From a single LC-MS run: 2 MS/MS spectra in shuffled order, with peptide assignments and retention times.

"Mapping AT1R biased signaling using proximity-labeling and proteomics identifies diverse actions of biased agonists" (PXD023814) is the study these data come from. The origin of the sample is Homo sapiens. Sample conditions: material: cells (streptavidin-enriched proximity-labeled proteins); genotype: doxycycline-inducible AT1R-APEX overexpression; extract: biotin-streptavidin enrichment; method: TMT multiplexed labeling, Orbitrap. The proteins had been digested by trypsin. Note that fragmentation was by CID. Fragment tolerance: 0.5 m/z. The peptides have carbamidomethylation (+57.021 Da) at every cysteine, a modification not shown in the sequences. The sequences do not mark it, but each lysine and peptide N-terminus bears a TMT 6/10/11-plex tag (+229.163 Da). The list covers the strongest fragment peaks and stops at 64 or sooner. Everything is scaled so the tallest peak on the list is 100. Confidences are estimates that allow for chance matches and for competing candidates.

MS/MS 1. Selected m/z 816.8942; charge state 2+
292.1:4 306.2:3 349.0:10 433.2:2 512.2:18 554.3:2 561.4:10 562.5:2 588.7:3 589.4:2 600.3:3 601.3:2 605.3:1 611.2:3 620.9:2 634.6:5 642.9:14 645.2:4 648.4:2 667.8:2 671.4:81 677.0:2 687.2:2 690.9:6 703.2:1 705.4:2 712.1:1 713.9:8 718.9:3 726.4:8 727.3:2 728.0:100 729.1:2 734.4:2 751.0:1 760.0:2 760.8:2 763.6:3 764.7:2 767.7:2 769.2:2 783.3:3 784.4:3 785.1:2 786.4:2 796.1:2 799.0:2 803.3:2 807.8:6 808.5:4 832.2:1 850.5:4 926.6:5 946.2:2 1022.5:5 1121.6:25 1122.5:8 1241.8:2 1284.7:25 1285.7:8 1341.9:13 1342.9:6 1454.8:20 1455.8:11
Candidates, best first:
- IQESYGDVYGIC (prob. 99%)
Peaks accounted for: 292.1: y2; 349.0: y3; 512.2: y4; 611.2: y5; 726.4: y6; 783.3: y7; 600.3: b3; 850.5: b5; 1022.5: b7; 1121.6: b8; 1284.7: b9; 1341.9: b10; 1454.8: b11; 601.3: b3 isotope; 727.3: y6 isotope; 1122.5: b8 isotope; 1285.7: b9 isotope; 1342.9: b10 isotope; 1455.8: b11 isotope
tR = 46.4 min

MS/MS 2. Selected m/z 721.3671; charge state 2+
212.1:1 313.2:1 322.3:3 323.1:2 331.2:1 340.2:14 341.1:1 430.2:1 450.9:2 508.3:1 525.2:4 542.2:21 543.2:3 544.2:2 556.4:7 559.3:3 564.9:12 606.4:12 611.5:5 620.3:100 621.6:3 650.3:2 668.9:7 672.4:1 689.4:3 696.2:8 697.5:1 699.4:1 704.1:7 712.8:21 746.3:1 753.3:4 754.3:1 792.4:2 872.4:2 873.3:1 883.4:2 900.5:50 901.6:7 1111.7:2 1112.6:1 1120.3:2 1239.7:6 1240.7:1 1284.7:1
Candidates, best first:
- TVEHGFPNQPS (prob. 99%)
Peaks accounted for: 542.2: y5; 689.4: y6; 883.4: y8; 559.3: b3; 696.2: b4; 753.3: b5; 900.5: b6; 450.9: b6^2+; 1239.7: b9; 620.3: b9^2+; 668.9: b10^2+; 525.2: y5-NH3; 872.4: a6; 543.2: y5 isotope; 754.3: b5 isotope; 901.6: b6 isotope; 1240.7: b9 isotope
tR = 12.6 min